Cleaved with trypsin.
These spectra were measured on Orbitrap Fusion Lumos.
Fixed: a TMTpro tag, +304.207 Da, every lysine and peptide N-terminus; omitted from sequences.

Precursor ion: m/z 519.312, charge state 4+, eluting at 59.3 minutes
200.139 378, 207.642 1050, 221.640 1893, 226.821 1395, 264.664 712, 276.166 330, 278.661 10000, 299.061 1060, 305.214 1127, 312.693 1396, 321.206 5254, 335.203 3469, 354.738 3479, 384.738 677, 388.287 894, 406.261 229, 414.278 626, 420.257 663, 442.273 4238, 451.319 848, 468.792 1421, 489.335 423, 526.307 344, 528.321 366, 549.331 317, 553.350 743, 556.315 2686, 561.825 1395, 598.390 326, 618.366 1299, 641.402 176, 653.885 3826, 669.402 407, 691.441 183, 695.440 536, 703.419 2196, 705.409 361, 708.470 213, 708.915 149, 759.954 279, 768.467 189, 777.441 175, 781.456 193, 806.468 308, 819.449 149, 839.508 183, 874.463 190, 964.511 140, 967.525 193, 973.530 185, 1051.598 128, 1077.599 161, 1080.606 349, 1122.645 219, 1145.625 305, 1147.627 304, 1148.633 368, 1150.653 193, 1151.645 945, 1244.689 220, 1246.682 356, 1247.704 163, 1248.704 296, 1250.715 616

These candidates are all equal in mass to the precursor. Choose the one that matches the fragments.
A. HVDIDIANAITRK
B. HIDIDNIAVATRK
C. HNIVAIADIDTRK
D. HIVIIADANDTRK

Option C: HNIVAIADIDTRK. Matched b and y ions per candidate: 5 for A, 5 for B, 22 for C and 5 for D.

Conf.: 0.99
Fragment matches: {"y1": 451.319, "y3": 708.470, "y3(2+)": 354.738, "y5(2+)": 468.792, "y6": 1051.598, "y6(2+)": 526.307, "y7": 1122.645, "y7(2+)": 561.825, "y8(2+)": 618.366, "y9(2+)": 653.885, "y10(2+)": 703.419, "y11(2+)": 759.954, "b1": 442.273, "b1(2+)": 221.640, "b2": 556.315, "b2(2+)": 278.661, "b3": 669.402, "b3(2+)": 335.203, "b4": 768.467, "b4(2+)": 384.738, "b5": 839.508, "b5(2+)": 420.257, "y3-NH3": 691.441, "y4-NH3": 806.468, "a1": 414.278, "a2": 528.321, "a3": 641.402, "tag ion": 305.214}